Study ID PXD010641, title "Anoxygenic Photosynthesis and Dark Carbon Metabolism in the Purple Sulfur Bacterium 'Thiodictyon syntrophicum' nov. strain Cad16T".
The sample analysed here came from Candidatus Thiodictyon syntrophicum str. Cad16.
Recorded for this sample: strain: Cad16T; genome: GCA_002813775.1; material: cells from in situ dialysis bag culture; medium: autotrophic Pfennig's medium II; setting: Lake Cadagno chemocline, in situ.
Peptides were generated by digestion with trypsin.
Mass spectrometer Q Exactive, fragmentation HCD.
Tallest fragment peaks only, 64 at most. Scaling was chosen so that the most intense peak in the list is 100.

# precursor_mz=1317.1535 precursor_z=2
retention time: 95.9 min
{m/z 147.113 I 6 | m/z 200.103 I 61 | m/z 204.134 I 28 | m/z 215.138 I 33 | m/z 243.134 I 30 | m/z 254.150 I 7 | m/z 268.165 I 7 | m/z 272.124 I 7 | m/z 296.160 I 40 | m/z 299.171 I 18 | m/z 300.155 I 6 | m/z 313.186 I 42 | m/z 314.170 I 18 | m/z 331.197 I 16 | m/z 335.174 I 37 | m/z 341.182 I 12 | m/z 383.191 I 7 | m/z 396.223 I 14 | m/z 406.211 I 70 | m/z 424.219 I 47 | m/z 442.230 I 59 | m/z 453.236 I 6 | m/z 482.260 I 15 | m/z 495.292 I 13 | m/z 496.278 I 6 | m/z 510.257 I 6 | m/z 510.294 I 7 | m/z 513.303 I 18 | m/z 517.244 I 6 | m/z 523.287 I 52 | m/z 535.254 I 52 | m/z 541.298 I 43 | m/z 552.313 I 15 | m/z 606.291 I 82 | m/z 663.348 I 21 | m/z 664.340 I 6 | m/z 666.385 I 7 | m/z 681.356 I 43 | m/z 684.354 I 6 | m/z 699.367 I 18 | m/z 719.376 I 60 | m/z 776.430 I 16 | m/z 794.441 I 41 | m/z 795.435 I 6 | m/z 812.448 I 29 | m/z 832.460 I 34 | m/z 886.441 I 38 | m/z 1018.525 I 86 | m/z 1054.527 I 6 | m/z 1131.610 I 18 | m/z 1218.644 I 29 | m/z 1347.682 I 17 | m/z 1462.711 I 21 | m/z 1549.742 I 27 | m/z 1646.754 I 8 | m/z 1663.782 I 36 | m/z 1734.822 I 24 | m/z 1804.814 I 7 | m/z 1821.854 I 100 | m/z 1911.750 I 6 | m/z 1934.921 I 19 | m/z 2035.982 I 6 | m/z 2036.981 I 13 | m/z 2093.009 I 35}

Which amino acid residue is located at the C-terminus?
The residue is lysine (K).

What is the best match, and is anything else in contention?
EIAQVGTISANSDESIGEIIAEAMGK (confidence 0.99)

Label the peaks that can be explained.
- y(1), 147.11
- int. AQ, 200.10
- y(2), 204.13
- a(2), 215.14
- b(2), 243.13
- int. AEA, 272.12
- b(3)-H2O, 296.16
- int. AQV, 299.17
- int. IGE, 300.16
- int. IAQ, 313.19
- b(3), 314.17
- y(3), 335.17
- y(4), 406.21
- b(4)-H2O, 424.22
- b(4), 442.23
- a(5), 513.30
- y(5)-H2O, 517.24
- b(5)-H2O, 523.29
- y(5), 535.25
- b(5), 541.30
- y(6), 606.29
- b(7)-H2O, 681.36
- b(7), 699.37
- y(7), 719.38
- b(8)-H2O, 794.44
- b(8), 812.45
- y(8), 832.46
- y(10), 1018.53
- y(11), 1131.61
- y(12), 1218.64
- y(13), 1347.68
- y(14), 1462.71
- y(15), 1549.74
- y(16)-NH3, 1646.75
- y(16), 1663.78
- y(17), 1734.82
- y(18)-NH3, 1804.81
- y(18), 1821.85
- y(19), 1934.92
- y(20), 2035.98
- y(20) isotope, 2036.98
- y(21), 2093.01